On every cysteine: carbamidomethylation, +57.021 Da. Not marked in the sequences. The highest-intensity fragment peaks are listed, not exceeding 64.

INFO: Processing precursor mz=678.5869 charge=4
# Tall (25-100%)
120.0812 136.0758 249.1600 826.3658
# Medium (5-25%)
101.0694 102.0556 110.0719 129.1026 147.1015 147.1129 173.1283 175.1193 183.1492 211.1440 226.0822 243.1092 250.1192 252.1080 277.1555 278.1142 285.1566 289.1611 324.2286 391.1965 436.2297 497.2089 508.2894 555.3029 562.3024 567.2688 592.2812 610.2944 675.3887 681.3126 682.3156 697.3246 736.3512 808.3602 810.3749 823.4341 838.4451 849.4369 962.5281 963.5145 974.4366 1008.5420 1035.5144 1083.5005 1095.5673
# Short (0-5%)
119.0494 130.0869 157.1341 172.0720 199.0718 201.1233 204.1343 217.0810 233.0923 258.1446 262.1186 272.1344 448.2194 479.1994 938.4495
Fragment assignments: 175.12 -> y1 +R; 508.29 -> y4 +GIY; 823.43 -> y7 +SLD; 1035.51 -> y9 +PD; 1083.50 -> b9-H2O; 110.07 -> H immonium; 120.08 -> F immonium; 136.08 -> Y immonium
Best candidate: KPYHQLSSCFIDTVPDSLDGIYR
Certainty: uncertain, 60%
Other possibilities: none of these - uncertain, 40%
Precursor neutral mass: 2710.318 Da
Probably co-isolated: HNGTSISEISGIYLGNIMK (3+), giving 147.11 -> y1; 252.11 -> b2; 497.21 -> b5; 562.30 -> y5; 610.29 -> b6; 675.39 -> y6; 697.32 -> b7; 826.37 -> b8

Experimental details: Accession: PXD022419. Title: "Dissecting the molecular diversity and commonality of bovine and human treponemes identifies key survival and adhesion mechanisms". Conditions of this sample: organism: Treponema pedis; material: cell pellet. Proteins were proteolysed with trypsin. Which instrument? Q Exactive.